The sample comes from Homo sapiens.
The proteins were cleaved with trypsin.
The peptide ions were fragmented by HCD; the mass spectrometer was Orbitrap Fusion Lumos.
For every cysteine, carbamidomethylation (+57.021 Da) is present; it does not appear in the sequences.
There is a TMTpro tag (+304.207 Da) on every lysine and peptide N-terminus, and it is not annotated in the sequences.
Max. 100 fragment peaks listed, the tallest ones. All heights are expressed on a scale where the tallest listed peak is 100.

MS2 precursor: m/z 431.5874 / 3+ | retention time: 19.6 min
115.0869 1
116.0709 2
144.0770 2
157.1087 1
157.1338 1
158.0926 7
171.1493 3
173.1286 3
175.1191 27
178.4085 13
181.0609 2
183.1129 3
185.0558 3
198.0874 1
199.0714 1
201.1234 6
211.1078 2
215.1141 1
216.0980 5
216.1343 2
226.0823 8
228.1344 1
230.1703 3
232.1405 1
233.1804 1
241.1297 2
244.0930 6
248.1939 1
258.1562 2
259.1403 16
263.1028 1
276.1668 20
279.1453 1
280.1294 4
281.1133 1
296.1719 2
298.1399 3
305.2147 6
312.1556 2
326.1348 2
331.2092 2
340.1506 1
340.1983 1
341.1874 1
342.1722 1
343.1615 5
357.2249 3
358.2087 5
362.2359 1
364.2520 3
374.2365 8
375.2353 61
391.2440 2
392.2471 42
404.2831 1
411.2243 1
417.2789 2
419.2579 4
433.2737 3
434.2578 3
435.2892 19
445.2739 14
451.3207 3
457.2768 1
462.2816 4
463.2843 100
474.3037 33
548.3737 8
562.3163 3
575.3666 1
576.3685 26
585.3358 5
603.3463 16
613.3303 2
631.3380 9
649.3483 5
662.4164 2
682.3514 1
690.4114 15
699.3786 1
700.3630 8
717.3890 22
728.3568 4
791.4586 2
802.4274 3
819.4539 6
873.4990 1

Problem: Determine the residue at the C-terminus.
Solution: R = arginine.

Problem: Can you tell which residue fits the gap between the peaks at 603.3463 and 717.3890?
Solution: The separation is 114.0427, consistent with asparagine (N) at residue mass 114.0429.

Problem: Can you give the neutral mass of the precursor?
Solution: Mass (neutral) 1291.740 Da, computed as (m/z − 1.00728) × 3.

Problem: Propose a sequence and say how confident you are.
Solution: SAINEVVTR, 0.99

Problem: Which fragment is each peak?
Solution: 157.1087 y1-H2O+; 158.0926 y1-NH3+; 173.1286 internal-VT-CO; 175.1191 y1+; 183.1129 internal-VT-H2O; 201.1234 internal-VT; 216.0980 internal-NE-CO; 226.0823 internal-NE-H2O; 228.1344 internal-IN; 244.0930 internal-NE; 258.1562 y2-H2O+; 259.1403 y2-NH3+; 276.1668 y2+; 305.2147 cleaved tag; 343.1615 internal-NEV; 357.2249 y3-H2O+; 358.2087 y3-NH3+; 364.2520 a1+; 375.2353 y3+; 392.2471 b1+; 435.2892 a2+; 445.2739 b2-H2O+; 457.2768 y4-NH3+; 463.2843 b2+; 474.3037 y4+; 548.3737 a3+; 576.3685 b3+; 585.3358 y5-H2O+; 603.3463 y5+; 662.4164 a4+; 690.4114 b4+; 699.3786 y6-H2O+; 700.3630 y6-NH3+; 717.3890 y6+; 791.4586 a5+; 802.4274 b5-NH3+; 819.4539 b5+

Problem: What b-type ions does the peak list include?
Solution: b1, b2, b3, b4 and b5.

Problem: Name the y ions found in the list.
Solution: y1, y2, y3, y4, y5 and y6.